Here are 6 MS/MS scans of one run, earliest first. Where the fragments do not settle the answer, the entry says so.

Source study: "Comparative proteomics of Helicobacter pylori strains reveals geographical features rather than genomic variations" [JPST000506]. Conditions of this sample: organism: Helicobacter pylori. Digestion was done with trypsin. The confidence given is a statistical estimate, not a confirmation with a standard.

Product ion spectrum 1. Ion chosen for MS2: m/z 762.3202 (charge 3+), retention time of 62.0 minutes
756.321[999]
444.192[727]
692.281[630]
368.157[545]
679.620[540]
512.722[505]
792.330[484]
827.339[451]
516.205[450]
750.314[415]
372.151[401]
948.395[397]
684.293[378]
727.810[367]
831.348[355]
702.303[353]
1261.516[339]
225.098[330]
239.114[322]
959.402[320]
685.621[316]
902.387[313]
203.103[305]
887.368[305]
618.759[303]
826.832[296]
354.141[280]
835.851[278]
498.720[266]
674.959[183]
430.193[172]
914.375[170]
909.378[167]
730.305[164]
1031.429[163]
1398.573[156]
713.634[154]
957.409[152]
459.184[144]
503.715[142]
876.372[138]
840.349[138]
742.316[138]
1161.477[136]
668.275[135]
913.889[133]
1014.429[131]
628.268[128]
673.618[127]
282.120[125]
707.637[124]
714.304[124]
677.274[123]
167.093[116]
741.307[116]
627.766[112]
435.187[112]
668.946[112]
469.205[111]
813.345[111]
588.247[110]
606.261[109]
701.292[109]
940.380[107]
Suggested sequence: TEHTHSH(cam)HTEEAESVGSHSE, probability 70%
Explained peaks:
756.321[999] <precursor-H2O^3>
444.192[727] <b7^2>
692.281[630] <b11^2>
368.157[545] <b3>
679.620[540] <n/a>
512.722[505] <b8^2>
792.330[484] <b13^2>
827.339[451] <b14-H2O^2 13C>
516.205[450] <y5>
750.314[415] <n/a>
372.151[401] <y3>
948.395[397] <b17-H2O^2>
684.293[378] <y7-H2O>
727.810[367] <b12^2>
831.348[355] <y8>
702.303[353] <y7>
1261.516[339] <y12>
225.098[330] <HS internal>
239.114[322] <HT internal>
959.402[320] <y17^2>
685.621[316] <y18^3>
902.387[313] <y9>
203.103[305] <a2>
887.368[305] <b7>
618.759[303] <b10-H2O^2>
826.832[296] <b14-H2O^2>
354.141[280] <y3-H2O>
835.851[278] <b14^2>
498.720[266] <n/a>
674.959[183] <n/a>
430.193[172] <n/a>
914.375[170] <n/a>
909.378[167] <n/a>
730.305[164] <n/a>
1031.429[163] <y10>
1398.573[156] <y13>
713.634[154] <n/a>
957.409[152] <b17^2>
459.184[144] <y4>
503.715[142] <b8-H2O^2>
876.372[138] <b15-H2O^2>
840.349[138] <y15^2>
742.316[138] <n/a>
1161.477[136] <n/a>
668.275[135] <n/a>
913.889[133] <b16^2>
1014.429[131] <n/a>
628.268[128] <b10^2 13C>
673.618[127] <n/a>
282.120[125] <SH(cam) internal>
707.637[124] <n/a>
714.304[124] <n/a>
677.274[123] <n/a>
167.093[116] <n/a>
741.307[116] <n/a>
627.766[112] <b10^2>
435.187[112] <b7-H2O^2>
668.946[112] <n/a>
469.205[111] <b4>
813.345[111] <y8-H2O>
588.247[110] <b5-H2O>
606.261[109] <b5>
701.292[109] <n/a>
940.380[107] <n/a>

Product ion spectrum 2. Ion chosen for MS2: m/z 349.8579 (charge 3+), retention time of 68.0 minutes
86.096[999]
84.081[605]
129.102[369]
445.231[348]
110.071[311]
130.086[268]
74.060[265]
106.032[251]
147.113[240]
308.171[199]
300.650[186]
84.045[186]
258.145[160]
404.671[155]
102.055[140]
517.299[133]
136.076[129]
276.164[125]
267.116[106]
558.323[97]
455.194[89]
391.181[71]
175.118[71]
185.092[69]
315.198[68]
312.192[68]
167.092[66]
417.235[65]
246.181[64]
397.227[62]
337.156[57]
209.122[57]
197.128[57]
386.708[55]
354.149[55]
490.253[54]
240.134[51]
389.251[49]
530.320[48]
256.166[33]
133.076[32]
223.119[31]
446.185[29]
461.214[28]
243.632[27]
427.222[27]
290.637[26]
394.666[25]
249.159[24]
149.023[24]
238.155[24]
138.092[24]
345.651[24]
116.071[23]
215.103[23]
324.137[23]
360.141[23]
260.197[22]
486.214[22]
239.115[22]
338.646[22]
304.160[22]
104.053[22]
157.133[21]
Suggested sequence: (cam)-LHHLVDEK, probability 45% or LH(cam)HLVDEK, probability 25%
These differ only in where the modification sits.
Explained peaks for the leading candidate:
86.096[999] <L/I immonium>
84.081[605] <K-NH3 immonium>
129.102[369] <y1-H2O>
445.231[348] <b3>
110.071[311] <H immonium>
130.086[268] <y1-NH3>
74.060[265] <y1^2>
106.032[251] <n/a>
147.113[240] <y1>
308.171[199] <b2>
300.650[186] <n/a>
84.045[186] <E-H2O immonium>
258.145[160] <y2-H2O>
404.671[155] <n/a>
102.055[140] <E immonium>
517.299[133] <n/a>
136.076[129] <n/a>
276.164[125] <n/a>
267.116[106] <n/a>
558.323[97] <b4>
455.194[89] <n/a>
391.181[71] <y3>
175.118[71] <n/a>
185.092[69] <n/a>
315.198[68] <n/a>
312.192[68] <n/a>
167.092[66] <n/a>
417.235[65] <a3>
246.181[64] <n/a>
397.227[62] <n/a>
337.156[57] <n/a>
209.122[57] <n/a>
197.128[57] <n/a>
386.708[55] <b6^2>
354.149[55] <n/a>
490.253[54] <y4>
240.134[51] <n/a>
389.251[49] <n/a>
530.320[48] <a4>
256.166[33] <n/a>
133.076[32] <n/a>
223.119[31] <b3^2>
446.185[29] <n/a>
461.214[28] <n/a>
243.632[27] <n/a>
427.222[27] <b3-H2O>
290.637[26] <n/a>
394.666[25] <n/a>
249.159[24] <n/a>
149.023[24] <n/a>
238.155[24] <n/a>
138.092[24] <n/a>
345.651[24] <n/a>
116.071[23] <n/a>
215.103[23] <VD internal>
324.137[23] <n/a>
360.141[23] <n/a>
260.197[22] <n/a>
486.214[22] <n/a>
239.115[22] <n/a>
338.646[22] <n/a>
304.160[22] <n/a>
104.053[22] <n/a>
157.133[21] <n/a>

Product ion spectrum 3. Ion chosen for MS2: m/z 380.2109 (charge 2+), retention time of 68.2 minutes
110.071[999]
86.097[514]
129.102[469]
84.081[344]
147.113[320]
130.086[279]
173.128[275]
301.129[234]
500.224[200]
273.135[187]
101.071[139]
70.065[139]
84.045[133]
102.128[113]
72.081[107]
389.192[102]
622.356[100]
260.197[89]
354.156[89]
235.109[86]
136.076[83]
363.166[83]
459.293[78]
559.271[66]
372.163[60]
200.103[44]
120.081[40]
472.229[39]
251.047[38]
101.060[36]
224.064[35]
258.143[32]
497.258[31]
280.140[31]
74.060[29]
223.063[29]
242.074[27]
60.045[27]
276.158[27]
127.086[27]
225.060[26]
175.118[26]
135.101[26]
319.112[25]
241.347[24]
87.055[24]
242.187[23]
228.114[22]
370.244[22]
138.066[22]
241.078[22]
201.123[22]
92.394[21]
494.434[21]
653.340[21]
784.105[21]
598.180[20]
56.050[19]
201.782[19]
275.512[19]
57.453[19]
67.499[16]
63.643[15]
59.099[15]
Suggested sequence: (cam)-WGAGALK, probability 25%
Explained peaks:
110.071[999] <n/a>
86.097[514] <L/I immonium>
129.102[469] <y1-H2O>
84.081[344] <K-NH3 immonium>
147.113[320] <y1>
130.086[279] <y1-NH3>
173.128[275] <n/a>
301.129[234] <b2>
500.224[200] <b5>
273.135[187] <a2>
101.071[139] <n/a>
70.065[139] <n/a>
84.045[133] <n/a>
102.128[113] <n/a>
72.081[107] <n/a>
389.192[102] <n/a>
622.356[100] <n/a>
260.197[89] <y2>
354.156[89] <b3-H2O>
235.109[86] <n/a>
136.076[83] <n/a>
363.166[83] <n/a>
459.293[78] <y5>
559.271[66] <n/a>
372.163[60] <b3>
200.103[44] <AGA internal>
120.081[40] <n/a>
472.229[39] <a5>
251.047[38] <n/a>
101.060[36] <n/a>
224.064[35] <n/a>
258.143[32] <n/a>
497.258[31] <n/a>
280.140[31] <n/a>
74.060[29] <n/a>
223.063[29] <n/a>
242.074[27] <n/a>
60.045[27] <n/a>
276.158[27] <n/a>
127.086[27] <n/a>
225.060[26] <n/a>
175.118[26] <n/a>
135.101[26] <n/a>
319.112[25] <n/a>
241.347[24] <n/a>
87.055[24] <n/a>
242.187[23] <y2-H2O>
228.114[22] <n/a>
370.244[22] <y4-H2O>
138.066[22] <n/a>
241.078[22] <n/a>
201.123[22] <n/a>
92.394[21] <n/a>
494.434[21] <n/a>
653.340[21] <n/a>
784.105[21] <n/a>
598.180[20] <n/a>
56.050[19] <n/a>
201.782[19] <n/a>
275.512[19] <n/a>
57.453[19] <n/a>
67.499[16] <n/a>
63.643[15] <n/a>
59.099[15] <n/a>

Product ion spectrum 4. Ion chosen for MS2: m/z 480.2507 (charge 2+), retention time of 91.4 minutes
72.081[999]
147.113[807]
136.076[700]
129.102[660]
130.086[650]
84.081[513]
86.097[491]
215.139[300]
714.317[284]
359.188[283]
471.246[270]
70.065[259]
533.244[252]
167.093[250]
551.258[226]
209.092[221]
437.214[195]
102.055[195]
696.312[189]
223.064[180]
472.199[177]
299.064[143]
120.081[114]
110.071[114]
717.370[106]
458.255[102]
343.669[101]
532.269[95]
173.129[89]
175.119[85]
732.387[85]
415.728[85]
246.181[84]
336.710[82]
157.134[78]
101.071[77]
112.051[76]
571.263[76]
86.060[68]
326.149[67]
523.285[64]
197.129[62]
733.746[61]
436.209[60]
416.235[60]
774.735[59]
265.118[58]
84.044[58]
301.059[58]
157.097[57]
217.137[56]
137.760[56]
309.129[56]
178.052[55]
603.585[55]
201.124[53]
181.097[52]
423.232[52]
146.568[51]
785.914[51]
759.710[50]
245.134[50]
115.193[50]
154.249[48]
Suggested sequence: ELH(cam)NYVK, probability 75%
Explained peaks:
72.081[999] <V immonium>
147.113[807] <y1>
136.076[700] <Y immonium>
129.102[660] <y1-H2O>
130.086[650] <y1-NH3>
84.081[513] <K-NH3 immonium>
86.097[491] <L/I immonium>
215.139[300] <a2>
714.317[284] <b5>
359.188[283] <y5^2>
471.246[270] <precursor-H2O^2>
70.065[259] <n/a>
533.244[252] <b4-H2O>
167.093[250] <n/a>
551.258[226] <b4>
209.092[221] <n/a>
437.214[195] <b3>
102.055[195] <a1>
696.312[189] <b5-H2O>
223.064[180] <n/a>
472.199[177] <n/a>
299.064[143] <n/a>
120.081[114] <n/a>
110.071[114] <H immonium>
717.370[106] <y5>
458.255[102] <n/a>
343.669[101] <n/a>
532.269[95] <n/a>
173.129[89] <n/a>
175.119[85] <n/a>
732.387[85] <n/a>
415.728[85] <y6^2>
246.181[84] <y2>
336.710[82] <n/a>
157.134[78] <n/a>
101.071[77] <n/a>
112.051[76] <n/a>
571.263[76] <H(cam)NYV internal>
86.060[68] <n/a>
326.149[67] <n/a>
523.285[64] <y4>
197.129[62] <n/a>
733.746[61] <n/a>
436.209[60] <n/a>
416.235[60] <n/a>
774.735[59] <n/a>
265.118[58] <n/a>
84.044[58] <E-H2O immonium>
301.059[58] <n/a>
157.097[57] <n/a>
217.137[56] <n/a>
137.760[56] <n/a>
309.129[56] <H(cam)N internal>
178.052[55] <n/a>
603.585[55] <n/a>
201.124[53] <n/a>
181.097[52] <n/a>
423.232[52] <n/a>
146.568[51] <n/a>
785.914[51] <n/a>
759.710[50] <n/a>
245.134[50] <n/a>
115.193[50] <n/a>
154.249[48] <n/a>

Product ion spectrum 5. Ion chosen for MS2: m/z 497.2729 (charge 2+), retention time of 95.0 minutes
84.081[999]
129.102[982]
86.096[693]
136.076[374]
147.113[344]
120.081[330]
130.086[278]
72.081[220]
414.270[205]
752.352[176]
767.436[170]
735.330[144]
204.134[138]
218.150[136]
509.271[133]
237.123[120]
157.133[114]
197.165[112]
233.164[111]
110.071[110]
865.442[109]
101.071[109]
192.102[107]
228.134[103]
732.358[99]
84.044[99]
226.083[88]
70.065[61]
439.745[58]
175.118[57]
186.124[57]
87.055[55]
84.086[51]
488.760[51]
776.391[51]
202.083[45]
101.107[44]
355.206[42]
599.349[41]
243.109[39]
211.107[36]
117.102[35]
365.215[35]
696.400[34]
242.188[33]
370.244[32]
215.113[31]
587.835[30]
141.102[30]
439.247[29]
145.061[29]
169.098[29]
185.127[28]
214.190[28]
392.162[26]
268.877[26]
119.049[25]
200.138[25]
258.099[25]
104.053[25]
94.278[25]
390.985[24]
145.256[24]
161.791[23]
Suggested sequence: KIQN(deam)GSFAK, probability 99%
PTMs: deamidation on N4
Molecular formula: C44H72N12O14
Explained peaks:
84.081[999] <K-NH3 immonium>
129.102[982] <y1-H2O>
86.096[693] <L/I immonium>
136.076[374] <n/a>
147.113[344] <y1>
120.081[330] <F immonium>
130.086[278] <y1-NH3>
72.081[220] <n/a>
414.270[205] <n/a>
752.352[176] <y7>
767.436[170] <n/a>
735.330[144] <y7-NH3>
204.134[138] <n/a>
218.150[136] <y2>
509.271[133] <y5>
237.123[120] <n/a>
157.133[114] <n/a>
197.165[112] <n/a>
233.164[111] <n/a>
110.071[110] <n/a>
865.442[109] <y8>
101.071[109] <Q immonium>
192.102[107] <n/a>
228.134[103] <n/a>
732.358[99] <n/a>
84.044[99] <Q-NH3 immonium>
226.083[88] <n/a>
70.065[61] <n/a>
439.745[58] <n/a>
175.118[57] <n/a>
186.124[57] <n/a>
87.055[55] <n/a>
84.086[51] <n/a>
488.760[51] <precursor-NH3^2>
776.391[51] <b7>
202.083[45] <n/a>
101.107[44] <a1>
355.206[42] <n/a>
599.349[41] <n/a>
243.109[39] <n/a>
211.107[36] <n/a>
117.102[35] <n/a>
365.215[35] <y3>
696.400[34] <n/a>
242.188[33] <b2>
370.244[32] <b3>
215.113[31] <n/a>
587.835[30] <n/a>
141.102[30] <n/a>
439.247[29] <n/a>
145.061[29] <n/a>
169.098[29] <n/a>
185.127[28] <n/a>
214.190[28] <a2>
392.162[26] <n/a>
268.877[26] <n/a>
119.049[25] <n/a>
200.138[25] <y2-H2O>
258.099[25] <n/a>
104.053[25] <n/a>
94.278[25] <n/a>
390.985[24] <n/a>
145.256[24] <n/a>
161.791[23] <n/a>

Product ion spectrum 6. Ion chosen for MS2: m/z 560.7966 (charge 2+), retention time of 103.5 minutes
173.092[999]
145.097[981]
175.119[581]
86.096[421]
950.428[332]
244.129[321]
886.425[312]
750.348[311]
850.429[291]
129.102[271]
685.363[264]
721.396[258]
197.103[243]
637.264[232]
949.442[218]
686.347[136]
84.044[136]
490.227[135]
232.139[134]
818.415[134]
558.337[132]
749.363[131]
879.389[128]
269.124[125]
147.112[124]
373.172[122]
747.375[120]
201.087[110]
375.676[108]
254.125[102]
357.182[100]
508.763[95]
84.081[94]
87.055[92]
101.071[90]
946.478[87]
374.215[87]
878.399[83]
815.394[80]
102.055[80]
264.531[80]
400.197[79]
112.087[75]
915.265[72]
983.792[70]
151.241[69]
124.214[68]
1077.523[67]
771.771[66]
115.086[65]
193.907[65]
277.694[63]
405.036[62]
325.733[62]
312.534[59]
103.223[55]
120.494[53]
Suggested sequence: (cam)-GREYALAQR, probability 55%
Explained peaks:
173.092[999] <n/a>
145.097[981] <n/a>
175.119[581] <y1>
86.096[421] <L/I immonium>
950.428[332] <n/a>
244.129[321] <n/a>
886.425[312] <n/a>
750.348[311] <n/a>
850.429[291] <y7>
129.102[271] <n/a>
685.363[264] <n/a>
721.396[258] <y6>
197.103[243] <n/a>
637.264[232] <n/a>
949.442[218] <n/a>
686.347[136] <n/a>
84.044[136] <E-H2O immonium>
490.227[135] <n/a>
232.139[134] <n/a>
818.415[134] <b7>
558.337[132] <y5>
749.363[131] <n/a>
879.389[128] <n/a>
269.124[125] <n/a>
147.112[124] <n/a>
373.172[122] <n/a>
747.375[120] <b6>
201.087[110] <n/a>
375.676[108] <n/a>
254.125[102] <b2-NH3>
357.182[100] <y3-NH3>
508.763[95] <n/a>
84.081[94] <n/a>
87.055[92] <a1>
101.071[90] <Q immonium>
946.478[87] <b8>
374.215[87] <y3>
878.399[83] <n/a>
815.394[80] <n/a>
102.055[80] <E immonium>
264.531[80] <n/a>
400.197[79] <b3>
112.087[75] <R-NH3 immonium>
915.265[72] <n/a>
983.792[70] <n/a>
151.241[69] <n/a>
124.214[68] <n/a>
1077.523[67] <n/a>
771.771[66] <n/a>
115.086[65] <n/a>
193.907[65] <n/a>
277.694[63] <n/a>
405.036[62] <n/a>
325.733[62] <n/a>
312.534[59] <n/a>
103.223[55] <n/a>
120.494[53] <n/a>